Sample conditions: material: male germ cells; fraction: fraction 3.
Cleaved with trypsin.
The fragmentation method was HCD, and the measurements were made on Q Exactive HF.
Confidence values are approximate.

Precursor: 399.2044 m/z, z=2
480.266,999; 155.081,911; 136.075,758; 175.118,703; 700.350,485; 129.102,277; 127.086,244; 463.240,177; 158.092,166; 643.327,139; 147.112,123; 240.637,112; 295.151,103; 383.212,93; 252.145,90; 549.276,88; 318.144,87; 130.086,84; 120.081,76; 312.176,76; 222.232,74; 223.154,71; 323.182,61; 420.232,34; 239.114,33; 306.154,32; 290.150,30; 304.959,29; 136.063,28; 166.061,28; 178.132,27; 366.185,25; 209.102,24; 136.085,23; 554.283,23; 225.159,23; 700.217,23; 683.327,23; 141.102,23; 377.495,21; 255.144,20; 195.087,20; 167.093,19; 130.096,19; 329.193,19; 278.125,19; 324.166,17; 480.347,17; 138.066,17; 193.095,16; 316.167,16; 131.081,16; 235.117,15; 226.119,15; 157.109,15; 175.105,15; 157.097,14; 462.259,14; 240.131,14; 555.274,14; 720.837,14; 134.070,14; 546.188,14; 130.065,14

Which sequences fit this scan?
PGYPAHR (confidence 99%)

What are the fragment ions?
175.118 [y1], 312.176 [y2], 383.212 [y3], 480.266 [y4], 240.637 [y4++], 643.327 [y5], 700.350 [y6], 155.081 [b2], 318.144 [b3], 157.109 [y1-H2O], 158.092 [y1-NH3], 295.151 [y2-NH3], 366.185 [y3-NH3], 462.259 [y4-H2O], 463.240 [y4-NH3], 683.327 [y6-NH3], 127.086 [a2], 290.150 [a3], 209.102 [AH internal], 306.154 [PAH internal], 136.075 [Y immonium]

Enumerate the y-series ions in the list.
y1, y2, y3, y4, y5 and y6.

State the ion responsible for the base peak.
The peak at m/z 480.266 is assigned to y4, which represents the last 4 residues (PAHR), charge 1+.